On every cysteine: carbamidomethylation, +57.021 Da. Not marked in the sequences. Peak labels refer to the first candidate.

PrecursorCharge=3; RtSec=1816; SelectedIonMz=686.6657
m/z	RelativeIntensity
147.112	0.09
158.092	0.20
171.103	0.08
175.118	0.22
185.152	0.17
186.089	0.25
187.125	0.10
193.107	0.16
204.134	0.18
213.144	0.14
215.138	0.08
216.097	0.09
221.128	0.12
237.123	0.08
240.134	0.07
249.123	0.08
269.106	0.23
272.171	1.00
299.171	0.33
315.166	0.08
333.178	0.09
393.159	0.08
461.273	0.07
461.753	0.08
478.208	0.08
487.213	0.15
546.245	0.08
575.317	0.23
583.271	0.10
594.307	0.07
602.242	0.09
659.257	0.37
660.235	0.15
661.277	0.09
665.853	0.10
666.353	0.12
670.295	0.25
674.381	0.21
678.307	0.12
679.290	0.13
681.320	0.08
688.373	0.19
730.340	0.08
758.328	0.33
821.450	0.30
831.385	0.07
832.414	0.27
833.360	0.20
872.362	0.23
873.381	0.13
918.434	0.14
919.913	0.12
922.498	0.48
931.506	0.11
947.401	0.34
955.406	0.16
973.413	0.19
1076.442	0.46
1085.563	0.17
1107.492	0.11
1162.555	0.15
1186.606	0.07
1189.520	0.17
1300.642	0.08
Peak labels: 147.112 y1 +K; 204.134 y2 +G; 333.178 y3 +E; 461.273 y4 +K; 575.317 y5 +N; 674.381 y6 +V; 821.450 y7 +F; 922.498 y8 +T; 461.753 y8 2+; 1085.563 y9 +Y; 1186.606 y10 +T; 1300.642 y11 +N; 269.106 b2 +HM; 602.242 b5 +EGF; 659.257 b6 +G; 758.328 b7 +V; 872.362 b8 +N; 973.413 b9 +T; 487.213 b9 2+; 315.166 y3-H2O; 955.406 b9-H2O; 478.208 b9-H2O 2+
Candidate: HMEGFGVNTYTFVNKEGK
Est. probability: 0.99
Alternative assignments: none
Modified residues: none; Error: +3.7 ppm; Share of listed intensity explained: 36%; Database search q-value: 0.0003; Protein match: Catalase (GSMUA_294610.1, A0A804HSM9); Precursor neutral mass: 2056.975 Da; Residues the ladder does not order: H1-M2, E3-F5

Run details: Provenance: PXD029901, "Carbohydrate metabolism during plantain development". The sample comes from Musa AAB Group. Fruit pulp proteomes of two plantain banana cultivars were followed from bunch emergence to maturity to study starch and sugar synthesis and breakdown. Five plants per cultivar were sampled repeatedly, one fruit per plant, at successive weeks after bunch emergence (6 to 12 weeks analysed by proteomics), combined with metabolite quantification and flux modelling. The sample: material: fruit pulp; extract: phenol extraction, ammonium acetate precipitation, tryptic digest. For digestion, trypsin was used. Measurements were performed with Q Exactive as the instrument.